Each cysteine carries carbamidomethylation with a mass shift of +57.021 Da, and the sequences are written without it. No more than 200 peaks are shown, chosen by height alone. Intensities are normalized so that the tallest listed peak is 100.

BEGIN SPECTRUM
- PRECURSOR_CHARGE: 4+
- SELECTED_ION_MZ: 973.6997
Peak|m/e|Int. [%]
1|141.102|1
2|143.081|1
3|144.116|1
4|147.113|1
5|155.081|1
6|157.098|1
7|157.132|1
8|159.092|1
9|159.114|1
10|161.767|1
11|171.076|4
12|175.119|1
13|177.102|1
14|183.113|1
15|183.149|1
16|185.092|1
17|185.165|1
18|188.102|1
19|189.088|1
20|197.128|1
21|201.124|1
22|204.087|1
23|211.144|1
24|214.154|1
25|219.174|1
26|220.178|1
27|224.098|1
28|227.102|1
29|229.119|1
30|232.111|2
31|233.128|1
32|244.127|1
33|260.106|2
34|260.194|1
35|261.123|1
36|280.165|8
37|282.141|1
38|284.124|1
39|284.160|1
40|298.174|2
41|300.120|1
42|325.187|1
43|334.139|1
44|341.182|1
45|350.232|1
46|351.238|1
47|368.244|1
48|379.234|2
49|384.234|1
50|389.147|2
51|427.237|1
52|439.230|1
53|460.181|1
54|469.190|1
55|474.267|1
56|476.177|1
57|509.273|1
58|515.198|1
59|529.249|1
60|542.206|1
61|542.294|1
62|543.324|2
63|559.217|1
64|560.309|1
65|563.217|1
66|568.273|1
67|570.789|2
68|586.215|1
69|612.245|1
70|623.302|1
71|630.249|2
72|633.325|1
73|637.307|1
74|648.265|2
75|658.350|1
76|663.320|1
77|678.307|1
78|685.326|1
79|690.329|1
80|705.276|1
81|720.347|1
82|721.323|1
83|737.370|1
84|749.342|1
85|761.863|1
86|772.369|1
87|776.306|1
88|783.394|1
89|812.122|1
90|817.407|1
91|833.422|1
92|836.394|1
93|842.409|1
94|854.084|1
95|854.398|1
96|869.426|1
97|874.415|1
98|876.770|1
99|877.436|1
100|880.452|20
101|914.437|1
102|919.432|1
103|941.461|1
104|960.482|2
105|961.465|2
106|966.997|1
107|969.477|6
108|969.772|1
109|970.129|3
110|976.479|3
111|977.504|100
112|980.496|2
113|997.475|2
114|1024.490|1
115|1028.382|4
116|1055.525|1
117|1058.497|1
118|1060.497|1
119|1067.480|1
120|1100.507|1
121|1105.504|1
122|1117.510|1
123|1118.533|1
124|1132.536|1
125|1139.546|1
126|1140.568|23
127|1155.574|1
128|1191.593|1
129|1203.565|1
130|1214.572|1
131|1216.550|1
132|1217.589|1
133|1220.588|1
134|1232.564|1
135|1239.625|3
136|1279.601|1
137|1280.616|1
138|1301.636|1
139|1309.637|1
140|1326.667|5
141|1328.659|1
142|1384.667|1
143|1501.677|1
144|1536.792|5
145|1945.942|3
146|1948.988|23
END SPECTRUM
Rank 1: CVESTAYCGPPPSINNGDTTSFPLSVYPPGSTVTYR
Reliability: probable
Formula: C170H255N43O58S2
Mass error: -1.8 ppm
Intensity explained: 66%
Backbone bonds with an ion: 14 of 35
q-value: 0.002
Protein: Complement factor H-related protein 5 (CFHR5, Q9BXR6)
Location: 442-477
Taxon: Homo sapiens
Observed mass: 3890.770 Da
Explained peaks:
155.08: internal-GP
157.10: internal-PS-CO
171.08: internal-ST-H2O
175.12: y1
183.11: internal-SI-H2O
183.15: internal-PL-CO
185.09: internal-PS
189.09: internal-ST
201.12: internal-SI
211.14: internal-PL
229.12: internal-VE
232.11: a2
233.13: internal-YP-CO
260.11: b2
261.12: internal-YP
280.17: internal-PSI-H2O
298.17: internal-PSI
389.15: b3
439.23: y3
476.18: b4
509.27: internal-PPSIN
559.22: b5-H2O
560.31: internal-PLSVY
570.79: y10^2
630.25: b6-H2O
648.27: b6
783.39: y7
877.44: y16-NH3^2
880.45: y8
960.48: y9-NH3
977.50: y9
1028.38: b9
1140.57: y10
1239.63: y11
1309.64: y12-NH3
1326.67: y12
1536.79: y14

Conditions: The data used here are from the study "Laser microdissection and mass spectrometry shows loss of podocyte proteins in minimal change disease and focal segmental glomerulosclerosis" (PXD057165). Sample from Homo sapiens. Sample details: material: kidney glomeruli (laser-microdissected, FFPE biopsy); clinical group: membranous nephropathy. Digest: trypsin. Analysis was carried out on Q Exactive.